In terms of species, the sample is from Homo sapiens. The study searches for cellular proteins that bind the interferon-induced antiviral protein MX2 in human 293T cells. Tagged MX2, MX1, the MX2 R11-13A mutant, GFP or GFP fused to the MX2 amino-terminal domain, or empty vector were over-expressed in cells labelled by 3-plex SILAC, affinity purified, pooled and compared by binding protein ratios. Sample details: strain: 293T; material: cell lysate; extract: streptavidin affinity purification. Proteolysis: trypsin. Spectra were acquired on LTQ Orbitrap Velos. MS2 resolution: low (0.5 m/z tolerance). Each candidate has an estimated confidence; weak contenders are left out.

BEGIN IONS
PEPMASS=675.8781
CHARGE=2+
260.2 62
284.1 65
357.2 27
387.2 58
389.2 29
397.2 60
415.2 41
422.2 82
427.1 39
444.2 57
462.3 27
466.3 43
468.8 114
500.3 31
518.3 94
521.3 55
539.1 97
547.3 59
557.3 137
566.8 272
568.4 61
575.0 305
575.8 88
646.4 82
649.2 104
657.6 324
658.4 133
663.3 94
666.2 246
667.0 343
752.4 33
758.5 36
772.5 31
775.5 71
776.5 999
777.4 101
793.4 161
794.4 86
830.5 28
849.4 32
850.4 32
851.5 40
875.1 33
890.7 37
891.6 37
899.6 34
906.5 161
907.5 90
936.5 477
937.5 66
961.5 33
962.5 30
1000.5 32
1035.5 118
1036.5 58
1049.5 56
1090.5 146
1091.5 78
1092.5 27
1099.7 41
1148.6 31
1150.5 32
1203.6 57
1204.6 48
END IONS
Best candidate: LSTLC(+57.02)PSAVLQR(+6.02), high, 99%
Modifications: carbamidomethylation on C5 and a heavy SILAC label on R12; Formula: C51[13C]6H101N17O18S; Precursor error: -1.2 ppm; Matched intensity: 48%; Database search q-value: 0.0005; Observed mass: 1349.742 Da; Residues whose order the peaks leave open: L1-S2, P6-A8, L10-R12
Peaks accounted for: 284.1: b3-H2O, 387.2: a4, 397.2: b4-H2O, 415.2: b4, 422.2: y3, 468.8: y8^2+, 521.3: y4, 547.3: a5, 557.3: b5-H2O, 566.8: y10-H2O^2+, 575.8: y10^2+, 667.0: precursor-H2O^2+, 758.5: y7-H2O, 776.5: y7, 777.4: y7 13C, 830.5: b8, 936.5: y8, 937.5: y8 13C, 1049.5: y9, 1150.5: y10